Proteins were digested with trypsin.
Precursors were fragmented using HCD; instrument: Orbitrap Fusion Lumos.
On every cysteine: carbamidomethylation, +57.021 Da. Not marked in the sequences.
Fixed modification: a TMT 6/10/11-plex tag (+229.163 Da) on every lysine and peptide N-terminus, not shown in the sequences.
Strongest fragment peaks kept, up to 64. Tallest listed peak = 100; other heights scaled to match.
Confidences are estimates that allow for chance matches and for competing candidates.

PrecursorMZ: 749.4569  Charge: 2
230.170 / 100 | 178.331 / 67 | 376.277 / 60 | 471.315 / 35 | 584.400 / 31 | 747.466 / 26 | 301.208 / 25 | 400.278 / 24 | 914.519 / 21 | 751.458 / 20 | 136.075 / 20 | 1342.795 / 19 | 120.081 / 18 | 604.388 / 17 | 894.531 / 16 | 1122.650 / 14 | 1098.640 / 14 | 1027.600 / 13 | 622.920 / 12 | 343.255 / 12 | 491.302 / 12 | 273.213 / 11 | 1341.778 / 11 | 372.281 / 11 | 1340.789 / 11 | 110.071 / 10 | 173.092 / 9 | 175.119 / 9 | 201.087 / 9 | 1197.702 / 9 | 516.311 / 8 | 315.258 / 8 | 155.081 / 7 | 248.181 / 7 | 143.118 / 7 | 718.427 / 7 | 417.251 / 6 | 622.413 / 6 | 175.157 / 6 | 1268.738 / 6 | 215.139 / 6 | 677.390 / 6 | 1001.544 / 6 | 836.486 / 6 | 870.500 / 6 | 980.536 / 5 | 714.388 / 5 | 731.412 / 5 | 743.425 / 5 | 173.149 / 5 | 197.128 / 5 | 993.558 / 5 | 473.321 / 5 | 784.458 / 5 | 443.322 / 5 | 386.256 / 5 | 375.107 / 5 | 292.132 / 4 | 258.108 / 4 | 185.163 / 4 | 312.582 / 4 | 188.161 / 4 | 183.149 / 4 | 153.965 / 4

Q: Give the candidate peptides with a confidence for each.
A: AVALYFIDK
Posterior probability: 0.99

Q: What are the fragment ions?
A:
376.277  y1
491.302  y2
604.388  y3
751.458  y4
914.519  y5
1027.600  y6
1098.640  y7
1197.702  y8
301.208  b1
400.278  b2
471.315  b3
584.400  b4
747.466  b5
894.531  b6
1122.650  b8
273.213  a1
372.281  a2
443.322  a3
120.081  imm F
136.075  imm Y
230.170  whole tag

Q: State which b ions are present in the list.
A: b1, b2, b3, b4, b5, b6 and b8.

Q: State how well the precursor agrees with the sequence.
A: Taking 749.4577 as the calculated m/z, the error equals -1.1 ppm.